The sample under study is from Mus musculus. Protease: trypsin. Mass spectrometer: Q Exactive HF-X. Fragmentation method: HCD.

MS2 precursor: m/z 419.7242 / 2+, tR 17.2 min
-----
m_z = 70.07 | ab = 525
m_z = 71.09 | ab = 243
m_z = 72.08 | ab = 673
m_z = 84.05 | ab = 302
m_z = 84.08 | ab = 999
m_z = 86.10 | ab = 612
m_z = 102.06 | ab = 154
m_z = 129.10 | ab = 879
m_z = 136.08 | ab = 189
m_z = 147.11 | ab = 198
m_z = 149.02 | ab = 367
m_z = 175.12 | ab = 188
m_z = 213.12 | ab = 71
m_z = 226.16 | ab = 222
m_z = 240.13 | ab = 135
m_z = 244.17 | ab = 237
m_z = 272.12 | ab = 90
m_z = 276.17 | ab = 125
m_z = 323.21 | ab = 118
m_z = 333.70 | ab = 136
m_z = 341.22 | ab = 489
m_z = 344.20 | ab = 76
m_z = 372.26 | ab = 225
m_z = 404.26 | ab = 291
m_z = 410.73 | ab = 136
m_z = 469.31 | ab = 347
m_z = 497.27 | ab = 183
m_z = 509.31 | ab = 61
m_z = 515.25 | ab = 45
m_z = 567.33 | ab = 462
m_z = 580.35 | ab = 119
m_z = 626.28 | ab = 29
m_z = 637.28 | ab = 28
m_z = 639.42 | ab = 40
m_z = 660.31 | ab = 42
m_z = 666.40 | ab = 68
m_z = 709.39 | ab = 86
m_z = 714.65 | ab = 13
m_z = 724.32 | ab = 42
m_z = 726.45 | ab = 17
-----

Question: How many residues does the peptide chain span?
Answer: 7 amino acid residues.

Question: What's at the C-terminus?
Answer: Arginine, symbol R.

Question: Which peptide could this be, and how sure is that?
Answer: GDVYKTR (0.98)

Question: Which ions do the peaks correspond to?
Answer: 84.08 [K-NH3 immonium]; 72.08 [V immonium]; 567.33 [y4+]; 404.26 [y3+]; 136.08 [Y immonium]; 175.12 [y1+]; 333.70 [y5++]; 276.17 [y2+]; 272.12 [b3+]; 666.40 [y5+]
Likely also present: KEAPAPPK (2+), giving 147.11 [y1+]; 244.17 [y2+]; 341.22 [y3+]; 497.27 [b5+]; 509.31 [y5+]; 580.35 [y6+]; 709.39 [y7+]